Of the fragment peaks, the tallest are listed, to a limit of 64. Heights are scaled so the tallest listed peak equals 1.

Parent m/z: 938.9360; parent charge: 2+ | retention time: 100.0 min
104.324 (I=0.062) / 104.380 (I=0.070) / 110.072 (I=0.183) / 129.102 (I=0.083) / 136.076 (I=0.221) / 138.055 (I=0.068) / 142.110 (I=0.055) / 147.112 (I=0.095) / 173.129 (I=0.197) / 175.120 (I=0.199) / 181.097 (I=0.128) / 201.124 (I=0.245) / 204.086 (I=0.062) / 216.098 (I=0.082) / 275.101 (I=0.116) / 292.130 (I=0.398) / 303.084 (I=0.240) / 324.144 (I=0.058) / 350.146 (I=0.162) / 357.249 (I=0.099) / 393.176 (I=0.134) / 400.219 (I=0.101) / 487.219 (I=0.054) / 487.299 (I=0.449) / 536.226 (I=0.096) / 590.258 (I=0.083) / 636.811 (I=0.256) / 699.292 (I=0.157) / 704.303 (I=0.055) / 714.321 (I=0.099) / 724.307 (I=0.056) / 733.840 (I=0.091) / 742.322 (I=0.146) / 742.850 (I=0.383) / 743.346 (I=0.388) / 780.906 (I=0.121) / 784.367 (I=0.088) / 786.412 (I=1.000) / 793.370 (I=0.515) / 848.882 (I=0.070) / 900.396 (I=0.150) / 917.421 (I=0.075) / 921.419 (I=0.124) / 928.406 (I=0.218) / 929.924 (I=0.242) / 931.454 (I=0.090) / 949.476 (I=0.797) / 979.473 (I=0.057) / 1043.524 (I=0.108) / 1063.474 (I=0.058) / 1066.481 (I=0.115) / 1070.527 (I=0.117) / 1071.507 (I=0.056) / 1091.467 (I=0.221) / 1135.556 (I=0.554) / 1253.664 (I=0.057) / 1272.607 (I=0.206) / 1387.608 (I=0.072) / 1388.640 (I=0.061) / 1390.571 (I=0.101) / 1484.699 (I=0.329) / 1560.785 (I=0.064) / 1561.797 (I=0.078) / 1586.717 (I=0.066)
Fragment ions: 110.072 (immonium H) | 136.076 (immonium Y) | 175.120 (y1) | 275.101 (b2-NH3) | 292.130 (b2) | 324.144 (internal HW) | 350.146 (internal PDH) | 393.176 (b3) | 487.299 (y4) | 536.226 (internal PDHW) | 636.811 (y10++) | 699.292 (internal PDHWY) | 714.321 (a6) | 724.307 (b6-H2O) | 733.840 (y12-H2O++) | 742.322 (b6) | 742.850 (y12++) | 743.346 (y12++ M+1) | 784.367 (y13-H2O++) | 786.412 (y7) | 793.370 (y13++) | 848.882 (y14-NH3++) | 900.396 (a7) | 928.406 (b7) | 929.924 (prec-H2O++) | 931.454 (y8-H2O) | 949.476 (y8) | 1091.467 (b8) | 1135.556 (y9) | 1272.607 (y10) | 1390.571 (b11) | 1484.699 (y12)
Peptide: YQTPDHWYPSDLQAR [99%]
Intensity explained: 73%; Bonds covered: 8 of 14; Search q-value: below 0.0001; Neutral mass: 1875.857 Da

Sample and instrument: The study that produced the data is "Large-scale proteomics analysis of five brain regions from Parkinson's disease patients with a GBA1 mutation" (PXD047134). The sample material stems from Homo sapiens. The sample: material: brain tissue; clinical group: idiopathic Parkinson's disease. Digest: trypsin. Instrument = Q Exactive HF; fragmentation = HCD.